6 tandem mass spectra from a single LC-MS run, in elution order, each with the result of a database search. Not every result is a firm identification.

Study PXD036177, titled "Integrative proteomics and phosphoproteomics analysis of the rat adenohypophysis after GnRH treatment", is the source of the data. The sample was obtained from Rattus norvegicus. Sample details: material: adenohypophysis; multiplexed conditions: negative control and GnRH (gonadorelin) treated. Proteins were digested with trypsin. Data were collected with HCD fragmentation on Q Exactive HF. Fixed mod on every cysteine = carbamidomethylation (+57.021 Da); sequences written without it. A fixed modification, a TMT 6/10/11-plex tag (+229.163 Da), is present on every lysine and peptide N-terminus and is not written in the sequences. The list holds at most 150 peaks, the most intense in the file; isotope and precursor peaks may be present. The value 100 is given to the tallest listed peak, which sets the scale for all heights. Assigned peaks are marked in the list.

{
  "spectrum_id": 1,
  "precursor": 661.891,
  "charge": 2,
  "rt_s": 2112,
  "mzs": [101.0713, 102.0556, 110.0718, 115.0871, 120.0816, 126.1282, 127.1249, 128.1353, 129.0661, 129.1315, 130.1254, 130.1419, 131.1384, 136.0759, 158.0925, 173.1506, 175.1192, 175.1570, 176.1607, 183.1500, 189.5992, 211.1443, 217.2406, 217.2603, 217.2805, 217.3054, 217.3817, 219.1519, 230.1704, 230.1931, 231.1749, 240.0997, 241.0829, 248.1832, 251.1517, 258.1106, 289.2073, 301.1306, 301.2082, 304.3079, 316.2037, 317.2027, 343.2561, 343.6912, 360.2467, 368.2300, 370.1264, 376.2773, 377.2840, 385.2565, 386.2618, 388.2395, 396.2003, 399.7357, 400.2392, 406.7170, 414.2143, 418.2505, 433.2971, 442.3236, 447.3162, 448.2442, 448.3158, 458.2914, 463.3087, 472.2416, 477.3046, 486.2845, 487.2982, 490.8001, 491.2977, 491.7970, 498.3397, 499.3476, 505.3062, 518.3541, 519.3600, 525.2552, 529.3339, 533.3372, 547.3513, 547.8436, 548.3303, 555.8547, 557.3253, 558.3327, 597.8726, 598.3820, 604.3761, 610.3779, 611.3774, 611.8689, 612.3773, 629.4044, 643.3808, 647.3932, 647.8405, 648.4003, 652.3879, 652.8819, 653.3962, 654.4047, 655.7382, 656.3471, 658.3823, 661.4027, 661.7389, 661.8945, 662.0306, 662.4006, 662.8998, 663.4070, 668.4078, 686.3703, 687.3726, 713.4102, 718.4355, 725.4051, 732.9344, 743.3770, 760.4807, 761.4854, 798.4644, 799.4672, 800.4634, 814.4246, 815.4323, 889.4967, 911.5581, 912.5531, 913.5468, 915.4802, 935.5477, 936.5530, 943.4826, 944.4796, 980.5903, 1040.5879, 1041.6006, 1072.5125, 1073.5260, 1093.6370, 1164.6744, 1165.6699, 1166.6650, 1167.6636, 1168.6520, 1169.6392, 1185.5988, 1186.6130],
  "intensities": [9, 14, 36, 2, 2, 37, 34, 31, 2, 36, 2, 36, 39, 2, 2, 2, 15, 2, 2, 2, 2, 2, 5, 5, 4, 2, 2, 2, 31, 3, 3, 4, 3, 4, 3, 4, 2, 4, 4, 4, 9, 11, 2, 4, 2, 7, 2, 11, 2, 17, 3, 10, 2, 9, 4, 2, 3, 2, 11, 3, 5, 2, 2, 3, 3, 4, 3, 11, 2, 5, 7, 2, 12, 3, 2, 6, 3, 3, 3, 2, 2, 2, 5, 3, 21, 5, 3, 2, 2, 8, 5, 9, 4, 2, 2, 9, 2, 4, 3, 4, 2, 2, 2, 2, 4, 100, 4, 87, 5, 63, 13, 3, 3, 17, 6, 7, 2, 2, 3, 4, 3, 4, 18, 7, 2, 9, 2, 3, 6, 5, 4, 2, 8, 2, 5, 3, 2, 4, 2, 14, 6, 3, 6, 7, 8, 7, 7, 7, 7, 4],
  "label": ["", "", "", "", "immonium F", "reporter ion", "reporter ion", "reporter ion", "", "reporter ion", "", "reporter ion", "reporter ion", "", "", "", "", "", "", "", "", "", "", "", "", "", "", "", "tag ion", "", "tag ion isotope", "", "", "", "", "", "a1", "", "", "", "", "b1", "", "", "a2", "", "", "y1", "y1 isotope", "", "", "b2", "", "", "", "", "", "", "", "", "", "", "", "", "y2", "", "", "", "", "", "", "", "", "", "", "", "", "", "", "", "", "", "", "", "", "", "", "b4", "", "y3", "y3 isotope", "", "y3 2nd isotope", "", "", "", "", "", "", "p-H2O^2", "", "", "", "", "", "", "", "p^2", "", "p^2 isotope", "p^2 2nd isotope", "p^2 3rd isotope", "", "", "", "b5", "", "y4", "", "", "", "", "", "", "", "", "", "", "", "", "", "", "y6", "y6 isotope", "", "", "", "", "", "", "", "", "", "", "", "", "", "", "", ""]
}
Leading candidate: SAPIDFSK (0.75) or something else (0.25)

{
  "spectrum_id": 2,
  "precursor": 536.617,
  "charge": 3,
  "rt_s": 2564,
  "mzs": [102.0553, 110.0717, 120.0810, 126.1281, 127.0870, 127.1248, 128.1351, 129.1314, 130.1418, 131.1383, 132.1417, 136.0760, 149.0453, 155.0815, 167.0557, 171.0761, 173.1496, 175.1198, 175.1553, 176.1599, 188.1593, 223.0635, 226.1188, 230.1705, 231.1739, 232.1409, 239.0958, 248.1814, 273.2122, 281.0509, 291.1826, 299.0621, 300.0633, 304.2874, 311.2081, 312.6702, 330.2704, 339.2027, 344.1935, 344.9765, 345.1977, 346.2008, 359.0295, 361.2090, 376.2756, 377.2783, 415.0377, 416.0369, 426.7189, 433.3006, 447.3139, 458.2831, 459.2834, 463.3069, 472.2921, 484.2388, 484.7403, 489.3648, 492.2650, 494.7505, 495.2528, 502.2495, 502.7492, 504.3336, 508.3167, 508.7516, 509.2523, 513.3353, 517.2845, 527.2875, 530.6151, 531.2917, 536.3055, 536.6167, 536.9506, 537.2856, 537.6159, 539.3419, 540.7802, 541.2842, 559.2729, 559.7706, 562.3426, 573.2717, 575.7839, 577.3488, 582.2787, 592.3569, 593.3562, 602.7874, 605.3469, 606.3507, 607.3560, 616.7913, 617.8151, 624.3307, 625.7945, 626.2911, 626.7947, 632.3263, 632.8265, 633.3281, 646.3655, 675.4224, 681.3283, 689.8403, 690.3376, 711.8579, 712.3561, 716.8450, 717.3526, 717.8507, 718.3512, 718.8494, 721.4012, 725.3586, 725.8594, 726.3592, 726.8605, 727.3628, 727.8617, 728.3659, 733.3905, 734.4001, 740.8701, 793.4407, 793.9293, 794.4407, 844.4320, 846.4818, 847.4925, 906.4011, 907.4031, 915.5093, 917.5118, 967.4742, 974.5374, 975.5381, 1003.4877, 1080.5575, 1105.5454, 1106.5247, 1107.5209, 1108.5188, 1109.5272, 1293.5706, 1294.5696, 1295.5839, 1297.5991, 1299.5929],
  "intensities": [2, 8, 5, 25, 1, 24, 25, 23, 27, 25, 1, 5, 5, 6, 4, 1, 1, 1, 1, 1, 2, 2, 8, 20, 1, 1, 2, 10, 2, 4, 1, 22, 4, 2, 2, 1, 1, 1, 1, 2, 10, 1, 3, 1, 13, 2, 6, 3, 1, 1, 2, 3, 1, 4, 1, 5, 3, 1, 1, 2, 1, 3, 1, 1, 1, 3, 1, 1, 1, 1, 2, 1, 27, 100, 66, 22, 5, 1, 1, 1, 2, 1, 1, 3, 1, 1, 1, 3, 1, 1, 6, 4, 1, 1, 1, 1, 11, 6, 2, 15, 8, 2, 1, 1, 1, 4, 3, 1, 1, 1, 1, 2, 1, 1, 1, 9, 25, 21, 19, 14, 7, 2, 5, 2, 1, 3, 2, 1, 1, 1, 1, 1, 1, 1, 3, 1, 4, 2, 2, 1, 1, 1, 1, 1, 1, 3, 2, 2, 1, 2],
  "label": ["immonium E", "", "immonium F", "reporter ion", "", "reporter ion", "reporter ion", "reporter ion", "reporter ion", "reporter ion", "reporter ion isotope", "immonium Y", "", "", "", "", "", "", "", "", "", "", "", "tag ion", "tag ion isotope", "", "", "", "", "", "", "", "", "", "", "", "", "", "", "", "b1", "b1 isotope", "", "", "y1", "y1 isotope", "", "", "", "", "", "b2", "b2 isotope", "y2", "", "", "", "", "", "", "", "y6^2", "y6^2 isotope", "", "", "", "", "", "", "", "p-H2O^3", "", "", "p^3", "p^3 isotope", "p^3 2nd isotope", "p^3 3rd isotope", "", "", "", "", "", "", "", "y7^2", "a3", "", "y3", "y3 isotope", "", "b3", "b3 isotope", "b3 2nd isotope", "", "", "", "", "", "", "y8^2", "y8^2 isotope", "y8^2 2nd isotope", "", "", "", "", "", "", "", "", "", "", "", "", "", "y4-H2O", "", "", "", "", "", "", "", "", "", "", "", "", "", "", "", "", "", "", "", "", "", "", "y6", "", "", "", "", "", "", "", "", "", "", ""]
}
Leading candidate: DLFPYEESK with a sodium ion in place of a proton (+21.982 Da) (unlocalised) (0.90)

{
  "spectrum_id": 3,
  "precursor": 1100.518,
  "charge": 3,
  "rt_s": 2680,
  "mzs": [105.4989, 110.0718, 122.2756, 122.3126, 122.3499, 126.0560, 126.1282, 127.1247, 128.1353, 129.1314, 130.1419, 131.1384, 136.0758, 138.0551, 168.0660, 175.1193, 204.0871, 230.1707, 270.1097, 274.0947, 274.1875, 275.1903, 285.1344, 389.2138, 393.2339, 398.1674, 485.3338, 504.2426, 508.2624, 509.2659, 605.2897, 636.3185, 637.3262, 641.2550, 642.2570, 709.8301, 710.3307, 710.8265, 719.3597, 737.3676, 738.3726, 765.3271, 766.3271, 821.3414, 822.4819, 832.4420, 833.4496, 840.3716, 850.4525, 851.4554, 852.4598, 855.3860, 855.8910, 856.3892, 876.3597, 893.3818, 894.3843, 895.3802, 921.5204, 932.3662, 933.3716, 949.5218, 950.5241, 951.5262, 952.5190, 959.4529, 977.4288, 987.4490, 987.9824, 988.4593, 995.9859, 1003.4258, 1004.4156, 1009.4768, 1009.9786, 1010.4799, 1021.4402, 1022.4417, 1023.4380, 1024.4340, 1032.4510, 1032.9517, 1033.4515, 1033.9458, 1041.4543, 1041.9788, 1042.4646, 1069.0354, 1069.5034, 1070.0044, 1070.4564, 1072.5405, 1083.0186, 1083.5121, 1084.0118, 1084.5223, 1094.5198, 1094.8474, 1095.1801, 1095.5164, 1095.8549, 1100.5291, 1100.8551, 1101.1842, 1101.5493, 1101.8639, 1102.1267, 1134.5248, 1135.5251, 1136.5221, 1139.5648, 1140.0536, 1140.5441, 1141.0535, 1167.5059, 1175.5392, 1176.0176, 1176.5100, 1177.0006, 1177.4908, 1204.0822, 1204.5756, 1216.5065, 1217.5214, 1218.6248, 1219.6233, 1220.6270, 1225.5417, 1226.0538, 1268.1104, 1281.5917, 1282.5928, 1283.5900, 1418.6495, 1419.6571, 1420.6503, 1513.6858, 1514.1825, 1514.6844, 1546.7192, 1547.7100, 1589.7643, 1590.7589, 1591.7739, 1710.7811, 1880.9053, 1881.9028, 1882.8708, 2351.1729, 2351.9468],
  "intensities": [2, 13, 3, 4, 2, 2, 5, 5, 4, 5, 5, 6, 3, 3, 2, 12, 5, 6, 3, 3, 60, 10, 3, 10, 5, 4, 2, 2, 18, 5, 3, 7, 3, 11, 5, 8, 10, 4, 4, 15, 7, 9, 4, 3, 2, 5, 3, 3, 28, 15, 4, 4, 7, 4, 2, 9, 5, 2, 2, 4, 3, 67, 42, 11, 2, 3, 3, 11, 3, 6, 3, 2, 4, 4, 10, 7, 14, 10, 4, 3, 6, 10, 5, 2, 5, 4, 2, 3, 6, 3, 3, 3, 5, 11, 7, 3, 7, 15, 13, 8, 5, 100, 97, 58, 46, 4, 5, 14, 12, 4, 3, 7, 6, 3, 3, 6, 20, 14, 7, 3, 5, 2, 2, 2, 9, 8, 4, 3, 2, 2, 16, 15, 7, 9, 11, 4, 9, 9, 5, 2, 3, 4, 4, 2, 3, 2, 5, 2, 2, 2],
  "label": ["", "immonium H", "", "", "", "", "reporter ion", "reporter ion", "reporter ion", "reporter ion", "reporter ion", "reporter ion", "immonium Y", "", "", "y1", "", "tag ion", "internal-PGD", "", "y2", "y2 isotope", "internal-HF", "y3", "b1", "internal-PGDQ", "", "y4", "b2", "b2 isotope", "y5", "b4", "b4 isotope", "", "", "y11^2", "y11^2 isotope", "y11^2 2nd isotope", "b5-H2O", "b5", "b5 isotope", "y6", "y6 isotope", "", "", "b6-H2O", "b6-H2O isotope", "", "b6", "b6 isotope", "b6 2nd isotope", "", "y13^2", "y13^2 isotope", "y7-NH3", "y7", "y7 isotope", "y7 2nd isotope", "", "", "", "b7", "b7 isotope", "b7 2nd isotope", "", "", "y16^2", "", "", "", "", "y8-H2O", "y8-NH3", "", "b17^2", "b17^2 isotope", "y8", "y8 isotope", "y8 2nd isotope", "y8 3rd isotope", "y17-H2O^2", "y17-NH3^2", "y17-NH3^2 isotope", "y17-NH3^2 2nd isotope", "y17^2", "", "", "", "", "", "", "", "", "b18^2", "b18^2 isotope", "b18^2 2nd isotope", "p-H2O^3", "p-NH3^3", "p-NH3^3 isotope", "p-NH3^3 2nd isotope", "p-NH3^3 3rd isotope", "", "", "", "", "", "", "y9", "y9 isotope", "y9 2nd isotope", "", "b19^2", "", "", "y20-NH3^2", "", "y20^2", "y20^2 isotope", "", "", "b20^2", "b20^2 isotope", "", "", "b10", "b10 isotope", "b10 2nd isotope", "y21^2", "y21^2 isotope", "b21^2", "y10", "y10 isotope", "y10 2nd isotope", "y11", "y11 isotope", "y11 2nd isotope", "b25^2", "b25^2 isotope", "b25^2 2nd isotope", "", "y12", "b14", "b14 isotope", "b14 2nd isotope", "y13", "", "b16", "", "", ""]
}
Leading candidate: YDGATIVPGDQGADYQ(deam)HFIQQCTDDVR (0.85) or something else (0.15)

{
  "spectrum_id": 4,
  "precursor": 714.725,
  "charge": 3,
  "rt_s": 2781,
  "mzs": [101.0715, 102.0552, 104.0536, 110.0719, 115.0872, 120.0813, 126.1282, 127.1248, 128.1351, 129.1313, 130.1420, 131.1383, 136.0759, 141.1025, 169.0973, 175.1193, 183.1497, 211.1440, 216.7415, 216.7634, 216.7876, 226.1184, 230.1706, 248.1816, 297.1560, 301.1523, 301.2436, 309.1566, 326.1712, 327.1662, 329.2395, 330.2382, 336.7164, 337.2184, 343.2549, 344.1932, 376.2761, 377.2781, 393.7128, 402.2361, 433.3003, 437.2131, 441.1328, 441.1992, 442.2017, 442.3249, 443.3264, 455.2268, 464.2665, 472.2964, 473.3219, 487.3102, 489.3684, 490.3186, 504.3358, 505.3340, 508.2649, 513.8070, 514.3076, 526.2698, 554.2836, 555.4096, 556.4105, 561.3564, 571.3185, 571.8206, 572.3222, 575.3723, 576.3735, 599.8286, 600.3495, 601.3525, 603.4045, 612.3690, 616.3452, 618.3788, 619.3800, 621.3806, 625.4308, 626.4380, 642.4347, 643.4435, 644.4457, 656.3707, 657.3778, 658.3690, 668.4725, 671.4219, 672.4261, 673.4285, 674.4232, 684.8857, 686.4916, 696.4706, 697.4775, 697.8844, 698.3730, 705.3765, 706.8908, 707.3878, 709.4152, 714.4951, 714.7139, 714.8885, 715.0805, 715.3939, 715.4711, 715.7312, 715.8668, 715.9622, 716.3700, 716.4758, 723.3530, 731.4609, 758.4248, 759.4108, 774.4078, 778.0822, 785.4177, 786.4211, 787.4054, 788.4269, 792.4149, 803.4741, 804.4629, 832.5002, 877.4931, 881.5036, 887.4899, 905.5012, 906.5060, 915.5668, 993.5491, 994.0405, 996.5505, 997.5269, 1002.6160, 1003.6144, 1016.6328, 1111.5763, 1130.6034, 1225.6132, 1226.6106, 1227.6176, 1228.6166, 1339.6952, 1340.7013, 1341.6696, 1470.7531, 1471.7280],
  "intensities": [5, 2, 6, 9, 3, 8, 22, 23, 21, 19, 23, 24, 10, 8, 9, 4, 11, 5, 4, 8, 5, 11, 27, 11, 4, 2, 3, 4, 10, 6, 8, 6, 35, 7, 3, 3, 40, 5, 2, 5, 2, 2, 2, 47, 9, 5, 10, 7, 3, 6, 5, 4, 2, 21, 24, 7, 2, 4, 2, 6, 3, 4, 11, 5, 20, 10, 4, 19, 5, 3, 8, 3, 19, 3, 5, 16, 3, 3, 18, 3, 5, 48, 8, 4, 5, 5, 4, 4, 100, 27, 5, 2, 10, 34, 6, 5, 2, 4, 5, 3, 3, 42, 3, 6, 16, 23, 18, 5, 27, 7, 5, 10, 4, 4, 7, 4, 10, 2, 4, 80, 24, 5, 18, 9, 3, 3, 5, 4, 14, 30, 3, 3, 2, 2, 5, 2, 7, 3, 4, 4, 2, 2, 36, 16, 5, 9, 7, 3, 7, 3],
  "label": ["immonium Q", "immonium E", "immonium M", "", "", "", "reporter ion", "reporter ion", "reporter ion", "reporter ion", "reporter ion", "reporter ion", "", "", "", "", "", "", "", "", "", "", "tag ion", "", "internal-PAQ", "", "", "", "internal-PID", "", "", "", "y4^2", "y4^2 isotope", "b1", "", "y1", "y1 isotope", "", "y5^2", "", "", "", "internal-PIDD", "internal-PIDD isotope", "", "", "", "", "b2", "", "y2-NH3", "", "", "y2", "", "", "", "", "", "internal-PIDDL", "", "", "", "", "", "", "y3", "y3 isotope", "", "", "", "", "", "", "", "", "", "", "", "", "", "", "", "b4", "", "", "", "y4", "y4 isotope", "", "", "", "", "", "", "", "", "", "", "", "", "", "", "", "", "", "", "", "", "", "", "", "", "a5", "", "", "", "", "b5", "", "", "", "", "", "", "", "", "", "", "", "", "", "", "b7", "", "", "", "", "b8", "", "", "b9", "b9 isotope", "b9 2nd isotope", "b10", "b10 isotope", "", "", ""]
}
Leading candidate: LEQGQ(deam)PIDDLMPAQK (0.95)

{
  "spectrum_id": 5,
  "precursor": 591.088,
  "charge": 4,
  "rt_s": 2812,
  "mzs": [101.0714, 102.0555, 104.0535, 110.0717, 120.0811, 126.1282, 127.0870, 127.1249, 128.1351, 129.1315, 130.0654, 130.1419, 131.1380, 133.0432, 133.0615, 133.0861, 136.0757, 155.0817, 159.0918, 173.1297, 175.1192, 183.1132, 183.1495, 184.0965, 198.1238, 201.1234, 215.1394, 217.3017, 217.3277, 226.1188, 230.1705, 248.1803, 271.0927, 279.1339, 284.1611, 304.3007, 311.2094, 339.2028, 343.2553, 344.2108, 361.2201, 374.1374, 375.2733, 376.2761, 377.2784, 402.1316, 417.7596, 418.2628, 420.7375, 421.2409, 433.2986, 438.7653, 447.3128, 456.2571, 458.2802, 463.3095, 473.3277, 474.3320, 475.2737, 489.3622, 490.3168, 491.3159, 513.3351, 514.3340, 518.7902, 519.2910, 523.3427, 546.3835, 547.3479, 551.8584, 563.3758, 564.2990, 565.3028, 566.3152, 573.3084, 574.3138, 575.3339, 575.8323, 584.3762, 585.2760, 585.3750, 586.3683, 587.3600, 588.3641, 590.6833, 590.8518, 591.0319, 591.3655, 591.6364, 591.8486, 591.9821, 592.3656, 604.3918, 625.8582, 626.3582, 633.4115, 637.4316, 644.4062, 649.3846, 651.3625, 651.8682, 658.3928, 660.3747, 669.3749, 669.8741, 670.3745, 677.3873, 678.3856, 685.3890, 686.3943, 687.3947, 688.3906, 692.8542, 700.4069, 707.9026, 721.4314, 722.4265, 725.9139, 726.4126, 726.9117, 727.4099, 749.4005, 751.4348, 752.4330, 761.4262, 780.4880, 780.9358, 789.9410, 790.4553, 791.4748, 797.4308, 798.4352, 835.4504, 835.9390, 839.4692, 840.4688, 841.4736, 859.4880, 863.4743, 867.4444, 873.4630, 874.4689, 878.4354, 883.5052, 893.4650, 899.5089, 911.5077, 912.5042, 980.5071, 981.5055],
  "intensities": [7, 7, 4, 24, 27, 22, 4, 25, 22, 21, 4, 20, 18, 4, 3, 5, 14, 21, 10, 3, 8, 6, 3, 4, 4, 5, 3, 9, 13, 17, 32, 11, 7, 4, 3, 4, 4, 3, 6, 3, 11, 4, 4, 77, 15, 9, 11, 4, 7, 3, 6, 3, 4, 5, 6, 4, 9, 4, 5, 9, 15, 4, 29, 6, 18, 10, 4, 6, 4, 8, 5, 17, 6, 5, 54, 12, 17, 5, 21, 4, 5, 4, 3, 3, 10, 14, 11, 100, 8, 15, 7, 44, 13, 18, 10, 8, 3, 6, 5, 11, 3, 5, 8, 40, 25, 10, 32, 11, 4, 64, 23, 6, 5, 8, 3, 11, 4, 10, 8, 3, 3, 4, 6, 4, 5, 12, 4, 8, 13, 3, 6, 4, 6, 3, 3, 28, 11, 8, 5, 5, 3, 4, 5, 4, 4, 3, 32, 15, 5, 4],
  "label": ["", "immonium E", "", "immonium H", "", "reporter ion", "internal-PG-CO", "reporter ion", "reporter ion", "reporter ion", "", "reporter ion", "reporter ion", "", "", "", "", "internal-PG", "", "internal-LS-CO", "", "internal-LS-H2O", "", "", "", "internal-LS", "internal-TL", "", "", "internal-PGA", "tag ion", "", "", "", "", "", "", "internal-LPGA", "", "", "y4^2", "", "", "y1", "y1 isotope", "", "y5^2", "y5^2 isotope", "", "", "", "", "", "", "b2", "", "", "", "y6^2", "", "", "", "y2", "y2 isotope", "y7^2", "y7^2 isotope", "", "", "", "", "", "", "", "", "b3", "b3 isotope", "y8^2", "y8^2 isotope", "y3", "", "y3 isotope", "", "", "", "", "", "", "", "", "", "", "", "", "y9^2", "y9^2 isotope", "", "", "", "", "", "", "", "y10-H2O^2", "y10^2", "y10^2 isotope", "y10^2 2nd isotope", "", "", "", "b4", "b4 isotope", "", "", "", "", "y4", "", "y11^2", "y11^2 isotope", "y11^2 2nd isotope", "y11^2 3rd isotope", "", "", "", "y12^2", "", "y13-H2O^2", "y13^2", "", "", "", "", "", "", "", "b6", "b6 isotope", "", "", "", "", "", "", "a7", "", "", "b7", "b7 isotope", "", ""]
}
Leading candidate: VEDLPGALSTLSDLHAHK (0.99)

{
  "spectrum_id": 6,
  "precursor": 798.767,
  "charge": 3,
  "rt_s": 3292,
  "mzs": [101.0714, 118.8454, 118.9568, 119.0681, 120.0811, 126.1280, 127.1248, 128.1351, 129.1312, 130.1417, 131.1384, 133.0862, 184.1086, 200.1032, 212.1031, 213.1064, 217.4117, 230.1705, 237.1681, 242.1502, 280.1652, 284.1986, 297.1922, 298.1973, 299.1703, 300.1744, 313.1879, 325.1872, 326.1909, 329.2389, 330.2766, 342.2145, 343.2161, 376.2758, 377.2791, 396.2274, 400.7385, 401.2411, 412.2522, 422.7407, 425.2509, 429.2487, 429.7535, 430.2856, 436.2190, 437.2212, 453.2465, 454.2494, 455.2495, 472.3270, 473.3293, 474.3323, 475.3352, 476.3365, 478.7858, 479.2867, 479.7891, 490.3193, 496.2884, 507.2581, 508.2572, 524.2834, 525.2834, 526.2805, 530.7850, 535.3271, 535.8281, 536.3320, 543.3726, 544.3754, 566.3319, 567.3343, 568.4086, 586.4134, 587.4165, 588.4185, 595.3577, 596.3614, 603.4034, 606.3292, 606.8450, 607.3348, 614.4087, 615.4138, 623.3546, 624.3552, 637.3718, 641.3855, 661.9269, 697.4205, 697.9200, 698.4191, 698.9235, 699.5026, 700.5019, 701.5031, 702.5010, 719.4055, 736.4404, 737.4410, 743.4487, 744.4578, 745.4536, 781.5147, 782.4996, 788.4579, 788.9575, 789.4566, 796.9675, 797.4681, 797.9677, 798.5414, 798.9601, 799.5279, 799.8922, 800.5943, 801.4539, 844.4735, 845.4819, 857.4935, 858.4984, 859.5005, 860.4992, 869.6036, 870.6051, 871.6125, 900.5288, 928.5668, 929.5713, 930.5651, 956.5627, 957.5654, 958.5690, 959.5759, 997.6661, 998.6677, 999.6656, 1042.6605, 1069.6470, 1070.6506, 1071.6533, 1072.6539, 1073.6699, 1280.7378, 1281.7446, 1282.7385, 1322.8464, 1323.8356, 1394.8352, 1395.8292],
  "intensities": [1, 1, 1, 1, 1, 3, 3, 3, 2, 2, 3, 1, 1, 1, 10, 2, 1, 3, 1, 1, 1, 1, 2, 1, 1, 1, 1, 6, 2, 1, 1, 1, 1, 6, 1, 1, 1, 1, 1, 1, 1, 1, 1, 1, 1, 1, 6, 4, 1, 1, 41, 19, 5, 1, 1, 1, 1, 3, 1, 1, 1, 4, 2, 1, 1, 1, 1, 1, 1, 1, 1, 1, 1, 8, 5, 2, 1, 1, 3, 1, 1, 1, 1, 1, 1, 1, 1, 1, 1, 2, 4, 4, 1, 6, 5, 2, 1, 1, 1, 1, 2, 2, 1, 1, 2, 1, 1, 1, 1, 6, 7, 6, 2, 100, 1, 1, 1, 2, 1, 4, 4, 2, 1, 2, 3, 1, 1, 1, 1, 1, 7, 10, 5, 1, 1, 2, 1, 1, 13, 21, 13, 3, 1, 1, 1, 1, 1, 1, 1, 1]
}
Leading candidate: unidentified